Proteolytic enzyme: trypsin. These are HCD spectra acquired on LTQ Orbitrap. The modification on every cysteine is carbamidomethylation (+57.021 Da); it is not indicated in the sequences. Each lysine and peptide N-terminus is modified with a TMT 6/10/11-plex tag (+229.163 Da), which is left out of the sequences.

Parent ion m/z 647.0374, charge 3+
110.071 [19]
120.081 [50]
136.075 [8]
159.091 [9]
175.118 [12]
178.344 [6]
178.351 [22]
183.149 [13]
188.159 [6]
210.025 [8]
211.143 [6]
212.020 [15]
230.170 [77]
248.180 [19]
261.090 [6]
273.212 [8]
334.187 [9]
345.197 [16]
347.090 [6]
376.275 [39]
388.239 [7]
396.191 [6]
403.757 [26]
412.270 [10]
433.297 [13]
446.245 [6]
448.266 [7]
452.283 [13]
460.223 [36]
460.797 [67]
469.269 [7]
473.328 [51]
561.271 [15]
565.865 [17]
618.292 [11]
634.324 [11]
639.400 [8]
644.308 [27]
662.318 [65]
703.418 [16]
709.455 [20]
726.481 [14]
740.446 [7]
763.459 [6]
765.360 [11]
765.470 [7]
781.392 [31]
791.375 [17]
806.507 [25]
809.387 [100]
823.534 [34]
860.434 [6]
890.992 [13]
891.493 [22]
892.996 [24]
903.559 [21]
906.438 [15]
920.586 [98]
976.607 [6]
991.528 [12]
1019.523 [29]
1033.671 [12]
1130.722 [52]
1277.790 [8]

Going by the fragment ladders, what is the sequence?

Precursor record: m/z 647.0374 | charge 3+ | neutral mass 1938.090 Da.

Starting from water plus a proton (19.018), the y series reads from the C-terminus:
y1 376.275: +357.257 = K(+229.16)
y2 473.328: +97.053 = P
y4 726.481: +253.153 = possibly P + R (order not shown)
y5 823.534: +97.053 = P
y6 920.586: +97.052 = P
y7 1033.671: +113.085 = L/I
y8 1130.722: +97.051 = P
y9 1277.790: +147.068 = F
Mass difference, last y ion to MH+: 661.31 = a stretch of undetermined residues

b series from the N-terminal end, starting value H+ (1.007):
b1 345.197: +344.190 = D with the terminal +229.16
b2 460.223: +115.026 = D
b3 561.271: +101.048 = T
b4 662.318: +101.047 = T
b5 809.387: +147.069 = F
b6 906.438: +97.051 = P
b7 1019.523: +113.085 = L/I

So far the sequence reads DDTTFPLPP<253.153>PK, with masses in place of the unread parts. I and L are not distinguished.

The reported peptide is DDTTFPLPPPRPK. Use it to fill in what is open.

253.153: PR, 253.154 by calculation
Whole peptide: calculated 1938.098 Da, measured 1938.090.

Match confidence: 99%
Fragment ions: {"120.081": "Imm-F", "183.149": "int PL-CO", "211.143": "int PL", "230.170": "tag ion", "345.197": "b1", "376.275": "y1", "403.757": "y5-NH3(2+)", "412.270": "y5(2+)", "448.266": "int PPPR", "452.283": "y6-NH3(2+)", "460.223": "b2", "460.797": "y6(2+)", "473.328": "y2", "561.271": "b3", "565.865": "y8(2+)", "634.324": "a4", "639.400": "y9(2+)", "644.308": "b4-H2O", "662.318": "b4", "709.455": "y4-NH3", "726.481": "y4", "740.446": "y11(2+)", "781.392": "a5", "791.375": "b5-H2O", "806.507": "y5-NH3", "809.387": "b5", "823.534": "y5", "903.559": "y6-NH3", "906.438": "b6", "920.586": "y6", "991.528": "a7", "1019.523": "b7", "1033.671": "y7", "1130.722": "y8", "1277.790": "y9"}